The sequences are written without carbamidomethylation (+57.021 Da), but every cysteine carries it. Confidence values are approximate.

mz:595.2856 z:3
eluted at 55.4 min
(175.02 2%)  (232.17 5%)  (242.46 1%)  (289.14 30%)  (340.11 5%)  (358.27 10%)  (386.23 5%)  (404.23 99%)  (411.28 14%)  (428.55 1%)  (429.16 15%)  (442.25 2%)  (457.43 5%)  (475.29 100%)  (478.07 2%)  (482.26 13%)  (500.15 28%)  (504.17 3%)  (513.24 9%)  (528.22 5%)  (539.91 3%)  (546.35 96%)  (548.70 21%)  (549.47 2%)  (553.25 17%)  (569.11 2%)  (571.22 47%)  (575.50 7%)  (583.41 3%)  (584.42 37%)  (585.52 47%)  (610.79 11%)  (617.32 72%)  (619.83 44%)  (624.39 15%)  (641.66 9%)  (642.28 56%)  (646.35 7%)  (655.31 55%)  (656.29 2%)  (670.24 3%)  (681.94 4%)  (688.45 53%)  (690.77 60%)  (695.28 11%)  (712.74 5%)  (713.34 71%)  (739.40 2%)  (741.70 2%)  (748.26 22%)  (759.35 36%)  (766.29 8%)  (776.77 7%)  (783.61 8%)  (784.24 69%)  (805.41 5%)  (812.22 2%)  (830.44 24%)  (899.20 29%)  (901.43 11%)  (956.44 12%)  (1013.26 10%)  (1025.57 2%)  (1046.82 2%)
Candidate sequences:
#1 GRGPGGESGGAAAAAAAADGGR (possible, 45%)
#2 GRGPGGDSGAAAAAAAAADGGR (possible, 45%)
More than one sequence is compatible with the scan.
Assignments (first sequence): 175.02 y1, 232.17 y2, 289.14 y3, 404.23 y4, 475.29 y5, 546.35 y6, 617.32 y7, 688.45 y8, 759.35 y9, 830.44 y10, 901.43 y11, 482.26 b6, 1025.57 b13, 513.24 b13^2+, 548.70 b14^2+, 584.42 b15^2+, 619.83 b16^2+, 655.31 b17^2+, 690.77 b18^2+, 805.41 b21^2+, 386.23 y4-H2O, 528.22 y6-H2O, 504.17 b13-H2O^2+, 539.91 b14-H2O^2+, 575.50 b15-H2O^2+, 610.79 b16-H2O^2+, 646.35 b17-H2O^2+, 681.94 b18-H2O^2+, 583.41 a7, 748.26 b19^2+ or y19-H2O^2+

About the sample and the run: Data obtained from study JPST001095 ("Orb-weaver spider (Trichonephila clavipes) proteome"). The analysed material came from Trichonephila clavipes. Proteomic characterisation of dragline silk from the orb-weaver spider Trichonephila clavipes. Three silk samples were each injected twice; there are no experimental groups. The digesting enzyme was trypsin. Measured on LTQ Orbitrap. The fragment scans are low resolution (about ±0.5 m/z).